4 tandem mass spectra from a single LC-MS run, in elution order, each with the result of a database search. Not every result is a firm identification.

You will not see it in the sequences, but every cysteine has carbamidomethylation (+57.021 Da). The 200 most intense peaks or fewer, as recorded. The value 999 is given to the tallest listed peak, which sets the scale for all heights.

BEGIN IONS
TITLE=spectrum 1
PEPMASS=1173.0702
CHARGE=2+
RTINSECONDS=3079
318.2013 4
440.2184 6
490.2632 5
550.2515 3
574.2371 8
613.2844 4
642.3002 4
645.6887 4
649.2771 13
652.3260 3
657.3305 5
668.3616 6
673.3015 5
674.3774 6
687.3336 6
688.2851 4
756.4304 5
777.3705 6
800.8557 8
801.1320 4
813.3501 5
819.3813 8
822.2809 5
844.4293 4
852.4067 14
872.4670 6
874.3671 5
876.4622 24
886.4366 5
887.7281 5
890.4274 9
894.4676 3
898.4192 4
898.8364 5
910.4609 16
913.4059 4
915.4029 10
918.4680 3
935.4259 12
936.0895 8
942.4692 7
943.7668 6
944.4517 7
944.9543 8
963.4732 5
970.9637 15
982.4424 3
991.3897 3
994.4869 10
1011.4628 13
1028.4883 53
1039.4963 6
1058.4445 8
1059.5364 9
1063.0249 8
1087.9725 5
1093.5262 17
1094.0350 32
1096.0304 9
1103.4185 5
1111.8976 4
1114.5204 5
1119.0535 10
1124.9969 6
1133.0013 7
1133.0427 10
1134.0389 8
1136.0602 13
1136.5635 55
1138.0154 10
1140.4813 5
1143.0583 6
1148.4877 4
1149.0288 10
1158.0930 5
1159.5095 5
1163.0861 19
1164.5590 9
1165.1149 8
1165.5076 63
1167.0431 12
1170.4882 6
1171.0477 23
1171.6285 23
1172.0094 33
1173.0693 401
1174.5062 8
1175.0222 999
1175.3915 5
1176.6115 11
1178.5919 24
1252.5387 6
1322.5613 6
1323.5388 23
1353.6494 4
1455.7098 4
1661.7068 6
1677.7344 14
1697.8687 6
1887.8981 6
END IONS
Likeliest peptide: SAPTTPINQNAAAAFAAVSEEER
Estimated confidence: possible, 60%
Other possibilities: anything else (possible, 40%)
Peak labels: 649.2771 y_5; 819.3813 y_7; 890.4274 y_8; 1887.8981 y_18; 944.4517 y_18²⁺; 1094.0350 y_21²⁺; 668.3616 b_7; 910.4609 b_9; 1455.7098 b_15; 652.3260 y_13-H2O²⁺; 440.2184 b_5-H2O; 1164.5590 prec-NH3²⁺; 1173.0693 prec²⁺; 944.9543 y_18²⁺ iso1

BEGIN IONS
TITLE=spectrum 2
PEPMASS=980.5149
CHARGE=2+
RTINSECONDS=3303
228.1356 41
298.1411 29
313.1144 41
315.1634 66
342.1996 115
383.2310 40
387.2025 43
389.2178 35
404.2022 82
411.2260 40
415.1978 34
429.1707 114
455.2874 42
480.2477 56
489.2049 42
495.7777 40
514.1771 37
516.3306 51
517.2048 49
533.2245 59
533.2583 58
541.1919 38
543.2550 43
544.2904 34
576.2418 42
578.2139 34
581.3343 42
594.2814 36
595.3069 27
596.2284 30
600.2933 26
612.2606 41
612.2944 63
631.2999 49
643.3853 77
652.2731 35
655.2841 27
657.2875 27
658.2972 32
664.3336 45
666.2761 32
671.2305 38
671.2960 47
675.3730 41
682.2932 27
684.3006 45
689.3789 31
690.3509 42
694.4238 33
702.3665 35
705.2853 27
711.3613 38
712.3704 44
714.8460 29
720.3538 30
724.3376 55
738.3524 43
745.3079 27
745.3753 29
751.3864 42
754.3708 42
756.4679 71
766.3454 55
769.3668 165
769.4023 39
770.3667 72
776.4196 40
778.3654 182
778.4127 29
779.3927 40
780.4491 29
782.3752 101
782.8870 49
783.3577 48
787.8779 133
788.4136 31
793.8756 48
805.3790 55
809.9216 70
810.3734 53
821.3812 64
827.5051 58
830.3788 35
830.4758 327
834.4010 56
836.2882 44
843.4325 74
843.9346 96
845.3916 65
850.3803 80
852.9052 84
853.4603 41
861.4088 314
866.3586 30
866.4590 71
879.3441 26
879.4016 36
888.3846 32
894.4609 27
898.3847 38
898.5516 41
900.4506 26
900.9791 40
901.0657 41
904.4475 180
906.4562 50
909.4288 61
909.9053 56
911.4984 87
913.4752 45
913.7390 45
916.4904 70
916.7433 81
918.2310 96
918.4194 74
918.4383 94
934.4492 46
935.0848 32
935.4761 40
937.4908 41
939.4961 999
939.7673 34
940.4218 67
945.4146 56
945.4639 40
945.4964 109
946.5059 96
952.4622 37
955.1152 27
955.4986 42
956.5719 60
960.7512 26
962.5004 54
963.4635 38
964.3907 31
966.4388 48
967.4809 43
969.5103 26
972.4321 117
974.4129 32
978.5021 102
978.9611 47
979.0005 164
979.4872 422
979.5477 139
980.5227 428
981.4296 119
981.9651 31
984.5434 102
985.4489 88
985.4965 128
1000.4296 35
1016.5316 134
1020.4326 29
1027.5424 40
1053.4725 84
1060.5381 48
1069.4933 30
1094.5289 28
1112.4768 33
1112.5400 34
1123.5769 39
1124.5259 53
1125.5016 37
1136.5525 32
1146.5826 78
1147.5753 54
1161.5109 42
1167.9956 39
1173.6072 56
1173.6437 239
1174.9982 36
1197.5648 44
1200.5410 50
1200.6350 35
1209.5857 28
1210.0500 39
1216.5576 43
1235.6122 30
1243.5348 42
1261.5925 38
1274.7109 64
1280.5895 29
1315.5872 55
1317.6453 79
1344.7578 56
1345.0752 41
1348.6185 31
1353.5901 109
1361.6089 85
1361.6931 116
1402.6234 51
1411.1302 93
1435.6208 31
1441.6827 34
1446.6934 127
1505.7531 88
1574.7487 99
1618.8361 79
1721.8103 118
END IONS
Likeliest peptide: EVILGSTSLDDPPQFITK
Estimated confidence: probable, 90%
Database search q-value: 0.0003
Peak labels: 830.4758 y_7; 945.4964 y_8; 1060.5381 y_9; 1173.6072 y_10; 1361.6931 y_12; 1505.7531 y_14; 1618.8361 y_15; 809.9216 y_15²⁺; 866.4590 y_16²⁺; 342.1996 b_3; 455.2874 b_4; 581.3343 b_6-H2O; 769.4023 b_8-H2O; 1112.5400 b_11-H2O; 1209.5857 b_12-H2O; 980.5227 prec²⁺; 946.5059 y_8 iso1

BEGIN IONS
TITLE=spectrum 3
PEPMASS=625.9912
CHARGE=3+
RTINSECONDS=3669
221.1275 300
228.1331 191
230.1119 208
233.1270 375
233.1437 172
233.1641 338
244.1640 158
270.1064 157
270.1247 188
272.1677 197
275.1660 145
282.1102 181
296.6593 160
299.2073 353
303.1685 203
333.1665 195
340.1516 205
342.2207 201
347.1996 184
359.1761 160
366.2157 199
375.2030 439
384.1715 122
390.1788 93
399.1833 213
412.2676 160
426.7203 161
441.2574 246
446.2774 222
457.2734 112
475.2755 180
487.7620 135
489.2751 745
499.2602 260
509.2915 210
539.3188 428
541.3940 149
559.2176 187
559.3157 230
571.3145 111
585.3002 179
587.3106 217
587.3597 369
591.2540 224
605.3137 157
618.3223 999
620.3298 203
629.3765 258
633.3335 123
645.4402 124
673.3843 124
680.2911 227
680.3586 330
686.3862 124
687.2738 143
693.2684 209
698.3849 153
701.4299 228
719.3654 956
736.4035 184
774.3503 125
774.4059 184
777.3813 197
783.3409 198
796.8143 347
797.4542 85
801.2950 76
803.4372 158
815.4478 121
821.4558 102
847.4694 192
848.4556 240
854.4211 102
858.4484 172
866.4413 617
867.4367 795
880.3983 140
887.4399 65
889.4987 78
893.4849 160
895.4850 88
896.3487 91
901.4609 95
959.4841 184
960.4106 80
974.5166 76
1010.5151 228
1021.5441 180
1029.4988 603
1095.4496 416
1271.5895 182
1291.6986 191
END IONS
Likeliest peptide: IFVGGLPYYFTESQVR
Estimated confidence: probable, 90%
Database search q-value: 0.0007
Peak labels: 489.2751 y_4; 618.3223 y_5; 719.3654 y_6; 866.4413 y_7; 1029.4988 y_8; 587.3597 b_6; 847.4694 b_8; 1010.5151 b_9; 1271.5895 y_10-H2O; 342.2207 b_3-H2O; 233.1641 a_2; 228.1331 internal-GGL

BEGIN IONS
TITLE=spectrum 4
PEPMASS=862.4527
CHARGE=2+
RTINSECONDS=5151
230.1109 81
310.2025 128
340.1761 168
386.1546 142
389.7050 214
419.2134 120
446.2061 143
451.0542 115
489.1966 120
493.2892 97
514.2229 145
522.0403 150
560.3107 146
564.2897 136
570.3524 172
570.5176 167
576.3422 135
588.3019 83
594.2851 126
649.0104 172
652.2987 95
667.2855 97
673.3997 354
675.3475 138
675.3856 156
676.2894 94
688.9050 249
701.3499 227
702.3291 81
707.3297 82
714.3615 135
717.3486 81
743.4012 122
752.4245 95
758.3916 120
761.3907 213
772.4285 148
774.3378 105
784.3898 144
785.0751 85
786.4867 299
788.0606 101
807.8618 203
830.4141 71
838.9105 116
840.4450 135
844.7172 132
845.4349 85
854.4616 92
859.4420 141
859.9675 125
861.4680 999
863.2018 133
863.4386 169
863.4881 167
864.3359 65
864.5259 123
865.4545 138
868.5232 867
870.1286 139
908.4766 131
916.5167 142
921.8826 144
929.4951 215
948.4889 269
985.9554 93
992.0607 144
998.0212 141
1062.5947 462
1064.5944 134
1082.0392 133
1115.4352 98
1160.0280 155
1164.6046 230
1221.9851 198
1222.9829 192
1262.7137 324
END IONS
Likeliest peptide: ADFQTVFELLSNALR
Estimated confidence: probable, 90%
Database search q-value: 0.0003
Peak labels: 560.3107 y_5; 673.3997 y_6; 786.4867 y_7; 1062.5947 y_9; 1262.7137 y_11; 1164.6046 b_10

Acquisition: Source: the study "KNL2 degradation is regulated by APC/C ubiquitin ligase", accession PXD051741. Organism: Arabidopsis thaliana. Conditions of this sample: extract: IgG bead affinity purification, in-gel tryptic digest. Digest: trypsin. The peptides were measured on maXis.